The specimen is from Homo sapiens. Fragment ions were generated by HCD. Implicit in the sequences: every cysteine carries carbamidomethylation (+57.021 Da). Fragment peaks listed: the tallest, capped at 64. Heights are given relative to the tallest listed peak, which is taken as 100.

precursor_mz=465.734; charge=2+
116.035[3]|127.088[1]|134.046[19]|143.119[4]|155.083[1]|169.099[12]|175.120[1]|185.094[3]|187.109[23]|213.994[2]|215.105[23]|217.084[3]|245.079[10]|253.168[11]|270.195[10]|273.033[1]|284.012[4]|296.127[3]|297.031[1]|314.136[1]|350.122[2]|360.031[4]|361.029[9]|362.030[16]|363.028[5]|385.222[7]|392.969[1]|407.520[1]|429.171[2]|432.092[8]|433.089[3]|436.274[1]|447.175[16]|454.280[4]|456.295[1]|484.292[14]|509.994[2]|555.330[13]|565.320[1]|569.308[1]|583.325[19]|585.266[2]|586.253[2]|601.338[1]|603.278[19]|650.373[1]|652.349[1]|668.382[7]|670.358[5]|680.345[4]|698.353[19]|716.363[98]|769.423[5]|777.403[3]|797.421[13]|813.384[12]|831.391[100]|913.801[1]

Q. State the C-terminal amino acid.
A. Aspartate, D.

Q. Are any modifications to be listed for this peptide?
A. No modification to report.

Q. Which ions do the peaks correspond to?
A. 134.046: y1, 350.122: y3, 447.175: y4, 603.278: y5, 716.363: y6, 831.391: y7, 215.105: b2, 484.292: b4, 668.382: b6, 797.421: b7, 116.035: y1-H2O, 245.079: y2-H2O, 585.266: y5-H2O, 586.253: y5-NH3, 698.353: y6-H2O, 813.384: y7-H2O, 650.373: b6-H2O, 187.109: a2, 456.295: a4, 769.423: a7, 185.094: int(PS), 217.084: int(SE), 270.195: int(IR), 296.127: int(PSE-H2O), 314.136: int(PSE), 385.222: int(DIR), 454.280: int(IRPS)

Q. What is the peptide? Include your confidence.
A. VDIRPSED, 99%